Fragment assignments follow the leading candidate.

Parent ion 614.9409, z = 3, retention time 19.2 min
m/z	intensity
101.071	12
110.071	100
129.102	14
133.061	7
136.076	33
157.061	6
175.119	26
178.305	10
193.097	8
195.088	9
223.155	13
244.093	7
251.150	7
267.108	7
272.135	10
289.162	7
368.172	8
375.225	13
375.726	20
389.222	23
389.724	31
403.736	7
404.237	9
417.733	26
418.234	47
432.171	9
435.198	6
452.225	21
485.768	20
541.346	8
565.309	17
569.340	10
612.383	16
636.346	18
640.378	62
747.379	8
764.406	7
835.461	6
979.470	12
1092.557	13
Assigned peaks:
y1 175.12
y2 289.16
y3 452.23
y4 565.31
y5 636.35
y6 764.41
b3 432.17
y2-NH3 272.14
y3-NH3 435.20
y6-NH3 747.38
b3-CH4SO 368.17
imm. Q 101.07
imm. H 110.07
imm. Y 136.08
Candidate sequences:
1. M[Oxidation]FHESTQSDQALYNR (0.99)
Molecular formula: C77H115N23O28S
Theoretical neutral mass: 1841.8003 Da
Explained intensity: 41%
Backbone bonds with an ion: 7 of 14
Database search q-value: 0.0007
Protein's organism: Scylla paramamosain
Precursor neutral mass: 1841.801 Da

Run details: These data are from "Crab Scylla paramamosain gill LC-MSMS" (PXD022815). Sample origin: Scylla paramamosain. The digest was prepared with trypsin. Setup: Orbitrap Fusion Lumos, HCD.